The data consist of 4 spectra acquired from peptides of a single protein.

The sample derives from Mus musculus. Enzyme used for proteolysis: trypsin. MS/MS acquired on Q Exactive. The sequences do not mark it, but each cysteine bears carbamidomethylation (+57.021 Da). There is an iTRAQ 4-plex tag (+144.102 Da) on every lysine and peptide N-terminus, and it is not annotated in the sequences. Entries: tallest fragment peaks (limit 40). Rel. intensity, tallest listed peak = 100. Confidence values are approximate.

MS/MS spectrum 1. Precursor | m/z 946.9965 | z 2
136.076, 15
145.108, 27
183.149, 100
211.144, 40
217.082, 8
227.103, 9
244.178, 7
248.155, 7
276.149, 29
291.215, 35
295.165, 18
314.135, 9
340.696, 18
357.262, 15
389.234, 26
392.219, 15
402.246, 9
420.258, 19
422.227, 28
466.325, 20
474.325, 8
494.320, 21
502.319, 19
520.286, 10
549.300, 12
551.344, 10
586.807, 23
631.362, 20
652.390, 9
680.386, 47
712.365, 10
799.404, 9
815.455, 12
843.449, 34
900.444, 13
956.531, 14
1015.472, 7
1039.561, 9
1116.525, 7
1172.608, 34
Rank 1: VLHGEYLTDISEPIY
P(correct): 0.90
Annotation:
136.076 imm. Y
145.108 intact tag
244.178 b1
295.165 y2
314.135 SEP internal
357.262 b2
392.219 y3
466.325 a3
494.320 b3
520.286 b8-H2O^2
551.344 b4
586.807 b9^2
652.390 a5
680.386 b5
815.455 a6
843.449 b6
956.531 b7
1039.561 b8-H2O
1172.608 b9

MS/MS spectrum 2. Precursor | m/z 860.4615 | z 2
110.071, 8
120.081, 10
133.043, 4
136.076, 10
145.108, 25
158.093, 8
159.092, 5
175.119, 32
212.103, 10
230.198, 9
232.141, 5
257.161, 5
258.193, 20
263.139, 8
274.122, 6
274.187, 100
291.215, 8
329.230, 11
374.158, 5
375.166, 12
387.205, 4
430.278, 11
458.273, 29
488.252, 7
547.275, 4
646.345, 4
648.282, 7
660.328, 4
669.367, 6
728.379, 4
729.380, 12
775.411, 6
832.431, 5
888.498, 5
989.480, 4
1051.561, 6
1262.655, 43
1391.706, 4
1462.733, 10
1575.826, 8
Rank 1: LAEPNYLCLLDVR
P(correct): 0.99
Annotation:
133.043 imm. C(cam)
136.076 imm. Y
145.108 intact tag
158.093 y1-NH3
175.119 y1
212.103 PN internal
230.198 a1
257.161 y2-NH3
258.193 b1
274.122 LC internal
274.187 y2
329.230 b2
375.166 PNY internal
387.205 LCL internal
430.278 a3
458.273 b3
488.252 PNYL internal
648.282 PNYLC internal
669.367 b5
775.411 y6
832.431 b6
888.498 y7
1051.561 y8
1262.655 y10
1391.706 y11
1462.733 y12

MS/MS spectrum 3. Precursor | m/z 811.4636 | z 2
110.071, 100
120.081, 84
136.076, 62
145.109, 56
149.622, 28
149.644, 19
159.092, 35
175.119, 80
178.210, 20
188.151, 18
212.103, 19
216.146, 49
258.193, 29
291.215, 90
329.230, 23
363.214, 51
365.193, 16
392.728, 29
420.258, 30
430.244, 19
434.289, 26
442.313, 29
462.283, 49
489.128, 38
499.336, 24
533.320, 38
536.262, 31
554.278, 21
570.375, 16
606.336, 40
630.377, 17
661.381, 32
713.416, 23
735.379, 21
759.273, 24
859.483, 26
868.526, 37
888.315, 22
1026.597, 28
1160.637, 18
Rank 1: AFVAQLLEWEK
P(correct): 0.99
Annotation:
120.081 imm. F
145.109 intact tag
159.092 imm. W
188.151 a1
216.146 b1
291.215 y1
363.214 b2
420.258 y2
434.289 a3
462.283 b3
533.320 b4
606.336 y3
661.381 b5
735.379 y4
1160.637 y8

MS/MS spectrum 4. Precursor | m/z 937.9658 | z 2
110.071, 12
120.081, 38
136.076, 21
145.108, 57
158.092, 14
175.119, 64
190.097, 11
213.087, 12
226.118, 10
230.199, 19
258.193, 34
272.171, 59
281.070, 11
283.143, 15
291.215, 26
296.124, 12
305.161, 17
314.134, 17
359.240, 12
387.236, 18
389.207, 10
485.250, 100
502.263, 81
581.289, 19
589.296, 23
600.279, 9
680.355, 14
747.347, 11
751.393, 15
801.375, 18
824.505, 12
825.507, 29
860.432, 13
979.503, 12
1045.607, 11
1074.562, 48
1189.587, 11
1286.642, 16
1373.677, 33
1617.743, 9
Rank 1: LEDSPDTLLFDYFR
P(correct): 0.99
Annotation:
120.081 imm. F
136.076 imm. Y
145.108 intact tag
158.092 y1-NH3
175.119 y1
213.087 PD internal
230.199 a1
258.193 b1
296.124 PDT-H2O internal
305.161 y2-NH3
314.134 PDT internal
359.240 a2
387.236 b2
485.250 y3
502.263 b3
589.296 b4
600.279 y4
747.347 y5
801.375 b6
860.432 y6
1074.562 y8
1189.587 y9
1286.642 y10
1373.677 y11
1617.743 y13

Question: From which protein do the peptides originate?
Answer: Serine/threonine/tyrosine interacting-like 1 (Styxl1, Q9DAR2).

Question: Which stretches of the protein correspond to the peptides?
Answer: LAEPNYLCLLDVR (25-37), LEDSPDTLLFDYFR (221-234), AFVAQLLEWEK (296-306), VLHGEYLTDISEPIY (307-321).

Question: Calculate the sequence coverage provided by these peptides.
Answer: Coverage by residue: 53 of 321 (17%).